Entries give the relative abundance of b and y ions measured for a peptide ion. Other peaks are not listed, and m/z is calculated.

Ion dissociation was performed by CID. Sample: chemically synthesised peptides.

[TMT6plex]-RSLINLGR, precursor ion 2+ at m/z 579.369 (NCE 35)
m/z 772.468 (999) = y7
m/z 983.620 (733) = b7
m/z 492.314 (488) = b7++
m/z 386.271 (444) = b1
m/z 572.352 (333) = y5
m/z 463.803 (289) = b6++
m/z 230.137 (266) = y4++
m/z 685.436 (266) = y6
m/z 407.261 (244) = b5++
m/z 175.119 (200) = y1
m/z 813.514 (200) = b5
m/z 473.303 (178) = b2
m/z 345.224 (155) = y3
m/z 459.267 (155) = y4
m/z 699.471 (133) = b4
m/z 343.221 (89) = y6++
m/z 926.598 (89) = b6
m/z 232.140 (67) = y2
m/z 586.387 (67) = b3
m/z 350.239 (22) = b4++

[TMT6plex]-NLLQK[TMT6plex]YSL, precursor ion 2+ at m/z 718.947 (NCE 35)
m/z 653.400 (999) = b7++
m/z 528.352 (609) = b5++
m/z 609.884 (519) = b6++
m/z 344.213 (450) = b1
m/z 457.297 (310) = b2
m/z 980.598 (310) = y6
m/z 570.381 (280) = b3
m/z 867.514 (260) = y5
m/z 698.440 (210) = b4
m/z 1093.682 (200) = y7
m/z 739.455 (170) = y4
m/z 547.345 (40) = y7++
m/z 490.803 (30) = y6++
m/z 434.260 (20) = y5++
m/z 1055.698 (20) = b5

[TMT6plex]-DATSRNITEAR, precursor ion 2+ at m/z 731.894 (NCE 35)
m/z 559.799 (999) = y10++
m/z 1217.632 (300) = b9
m/z 246.156 (210) = y2
m/z 644.838 (90) = b10++
m/z 609.320 (80) = b9++
m/z 703.373 (80) = y6
m/z 345.197 (70) = b1
m/z 1288.669 (70) = b10
m/z 874.458 (50) = b6
m/z 473.757 (40) = y8++
m/z 1118.591 (40) = y10
m/z 589.330 (30) = y5
m/z 416.234 (20) = b2
m/z 476.246 (20) = y4
m/z 517.282 (20) = b3
m/z 760.415 (20) = b5
m/z 1088.590 (20) = b8
m/z 544.799 (10) = b8++
m/z 604.314 (10) = b4
m/z 987.542 (10) = b7

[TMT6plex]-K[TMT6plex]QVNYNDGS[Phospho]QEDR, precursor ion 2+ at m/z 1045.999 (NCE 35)
m/z 1320.731 (999) = b7
m/z 771.267 (180) = y6
m/z 1000.337 (130) = y8
m/z 814.555 (120) = b3
m/z 1916.879 (120) = b12
m/z 928.598 (110) = b4
m/z 587.428 (80) = b1
m/z 958.943 (80) = b12++
m/z 547.247 (70) = y4
m/z 1205.704 (60) = b6
m/z 660.869 (50) = b7++
m/z 715.487 (50) = b2
m/z 1277.443 (50) = y10
m/z 886.294 (40) = y7
m/z 1091.661 (40) = b5
m/z 1163.400 (40) = y9
m/z 1377.753 (30) = b8
m/z 1801.852 (30) = b11
m/z 714.245 (20) = y5
m/z 901.430 (20) = b11++
m/z 1376.511 (20) = y11
m/z 688.759 (10) = y11++
m/z 772.879 (10) = b9++

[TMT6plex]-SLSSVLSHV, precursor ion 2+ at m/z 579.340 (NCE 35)
m/z 903.535 (999) = b7
m/z 520.801 (819) = b8++
m/z 816.503 (719) = b6
m/z 703.419 (350) = b5
m/z 255.145 (280) = y2
m/z 342.177 (190) = y3
m/z 455.261 (180) = y4
m/z 604.350 (90) = b4
m/z 430.286 (50) = b2
m/z 517.318 (50) = b3
m/z 554.330 (40) = y5
m/z 317.202 (20) = b1
m/z 421.243 (20) = y8++
m/z 641.362 (20) = y6
m/z 841.478 (20) = y8
m/z 728.394 (10) = y7

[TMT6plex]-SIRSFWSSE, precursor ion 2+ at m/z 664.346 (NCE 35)
m/z 655.272 (999) = y5
m/z 590.819 (587) = b8++
m/z 503.787 (396) = b6++
m/z 547.303 (365) = b7++
m/z 586.387 (317) = b3
m/z 820.488 (270) = b5
m/z 1006.567 (238) = b6
m/z 235.092 (190) = y2
m/z 508.204 (174) = y4
m/z 1011.489 (174) = y8
m/z 317.202 (143) = b1
m/z 410.748 (143) = b5++
m/z 430.286 (143) = b2
m/z 742.304 (143) = y6
m/z 898.405 (127) = y7
m/z 1093.599 (127) = b7
m/z 337.213 (111) = b4++
m/z 322.124 (79) = y3
m/z 673.419 (79) = b4
m/z 506.248 (48) = y8++
m/z 449.706 (32) = y7++
m/z 1180.631 (32) = b8

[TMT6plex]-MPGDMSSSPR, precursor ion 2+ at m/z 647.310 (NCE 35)
m/z 933.409 (999) = y9
m/z 664.308 (709) = y6
m/z 630.312 (639) = b4
m/z 361.211 (430) = b1
m/z 761.352 (349) = b5
m/z 1022.448 (128) = b8
m/z 935.416 (81) = b7
m/z 272.172 (46) = y2
m/z 779.335 (46) = y7
m/z 1119.501 (46) = b9
m/z 533.268 (35) = y5
m/z 836.357 (35) = y8
m/z 848.384 (35) = b6
m/z 446.236 (23) = y4
m/z 458.263 (23) = b2
m/z 467.208 (23) = y9++
m/z 515.285 (23) = b3
m/z 359.204 (12) = y3

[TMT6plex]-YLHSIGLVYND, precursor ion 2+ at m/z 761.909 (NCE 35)
m/z 730.409 (999) = b4
m/z 556.837 (330) = b8++
m/z 695.390 (250) = b10++
m/z 507.303 (240) = b7++
m/z 450.761 (180) = b6++
m/z 638.369 (140) = b9++
m/z 1112.667 (130) = b8
m/z 1013.598 (80) = b7
m/z 843.493 (70) = b5
m/z 643.377 (60) = b3
m/z 411.151 (40) = y3
m/z 506.318 (30) = b2
m/z 680.325 (30) = y6
m/z 900.514 (30) = b6
m/z 248.088 (20) = y2
m/z 510.219 (20) = y4
m/z 880.441 (20) = y8
m/z 393.234 (10) = b1
m/z 422.250 (10) = b5++
m/z 793.409 (10) = y7
m/z 1017.500 (10) = y9
m/z 1275.730 (10) = b9

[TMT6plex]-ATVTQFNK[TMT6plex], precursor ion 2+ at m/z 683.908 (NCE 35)
m/z 866.493 (999) = y5
m/z 637.387 (639) = y3
m/z 1066.609 (549) = y7
m/z 501.323 (509) = b3
m/z 402.255 (450) = b2
m/z 765.446 (450) = y4
m/z 490.319 (440) = y2
m/z 730.430 (370) = b5
m/z 965.562 (360) = y6
m/z 301.207 (340) = b1
m/z 376.276 (330) = y1
m/z 602.371 (330) = b4
m/z 877.498 (260) = b6
m/z 991.541 (250) = b7
m/z 483.285 (160) = y6++

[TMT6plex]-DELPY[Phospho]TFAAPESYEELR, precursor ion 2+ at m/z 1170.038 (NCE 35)
m/z 1752.752 (999) = y14
m/z 1022.479 (969) = y8
m/z 587.324 (839) = b3
m/z 1317.597 (619) = b9
m/z 474.240 (509) = b2
m/z 1093.516 (380) = y9
m/z 1246.559 (270) = b8
m/z 796.384 (250) = y6
m/z 1865.836 (170) = y15
m/z 345.197 (120) = b1
m/z 1655.699 (120) = y13
m/z 1311.622 (110) = y11
m/z 1543.692 (90) = b11
m/z 1412.669 (80) = y12
m/z 927.406 (60) = b5
m/z 709.352 (50) = y5
m/z 417.246 (40) = y3
m/z 546.288 (30) = y4
m/z 925.426 (30) = y7
m/z 1175.522 (30) = b7
m/z 1922.830 (30) = b14
m/z 1994.878 (30) = y16
m/z 684.377 (20) = b4
m/z 1028.454 (20) = b6
m/z 876.879 (10) = y14++

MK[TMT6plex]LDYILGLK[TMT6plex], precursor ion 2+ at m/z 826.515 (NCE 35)
m/z 376.276 (999) = y1
m/z 602.390 (859) = b3
m/z 1050.640 (760) = y7
m/z 1276.754 (520) = b9
m/z 489.306 (464) = b2
m/z 1163.724 (450) = y8
m/z 546.381 (324) = y3
m/z 935.613 (310) = y6
m/z 717.417 (225) = b4
m/z 1106.648 (169) = b7
m/z 760.994 (127) = y9++
m/z 582.365 (56) = y8++
m/z 525.823 (42) = y7++
m/z 659.465 (42) = y4
m/z 993.564 (42) = b6
m/z 440.744 (28) = b5++
m/z 772.549 (28) = y5
m/z 880.480 (28) = b5
m/z 386.778 (14) = y5++
m/z 1520.982 (14) = y9

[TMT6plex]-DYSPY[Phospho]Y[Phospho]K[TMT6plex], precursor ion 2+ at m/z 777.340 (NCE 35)
m/z 959.388 (999) = y4
m/z 595.292 (919) = b3
m/z 508.260 (819) = b2
m/z 1046.420 (759) = y5
m/z 345.197 (579) = b1
m/z 1209.483 (300) = y6
m/z 480.198 (200) = y4++
m/z 862.335 (120) = y3
m/z 376.276 (90) = y1
m/z 619.305 (50) = y2
m/z 1178.405 (50) = b6
m/z 692.345 (20) = b4
m/z 523.714 (10) = y5++
m/z 605.245 (10) = y6++

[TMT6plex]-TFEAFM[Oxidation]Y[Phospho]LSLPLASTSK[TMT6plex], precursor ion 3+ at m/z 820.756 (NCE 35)
m/z 376.276 (999) = y1
m/z 463.308 (955) = y2
m/z 932.561 (544) = y7
m/z 651.387 (514) = y4
m/z 1528.700 (514) = b10
m/z 466.784 (279) = y7++
m/z 564.355 (279) = y3
m/z 991.991 (279) = y15++
m/z 722.425 (191) = y5
m/z 523.326 (59) = y8++
m/z 825.434 (59) = b5
m/z 1415.616 (59) = b9
m/z 607.329 (44) = b3
m/z 835.509 (44) = y6
m/z 927.470 (44) = y14++
m/z 972.470 (44) = b6
m/z 1328.583 (44) = b8
m/z 623.384 (29) = y10++
m/z 678.366 (29) = b4
m/z 1045.646 (29) = y8
m/z 1065.525 (29) = y16++
m/z 1215.500 (29) = b7
m/z 418.258 (15) = y6++
m/z 566.842 (15) = y9++
m/z 891.951 (15) = y13++
m/z 1132.677 (15) = y9

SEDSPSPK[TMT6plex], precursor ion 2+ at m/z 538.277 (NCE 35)
m/z 657.413 (999) = y4
m/z 473.328 (470) = y2
m/z 419.141 (430) = b4
m/z 329.210 (210) = y4++
m/z 560.361 (120) = y3
m/z 603.226 (120) = b6
m/z 372.726 (110) = y5++
m/z 516.194 (110) = b5
m/z 859.472 (100) = y6
m/z 217.082 (80) = b2
m/z 332.109 (70) = b3
m/z 744.445 (70) = y5
m/z 430.240 (60) = y6++
m/z 376.276 (50) = y1
m/z 494.761 (20) = y7++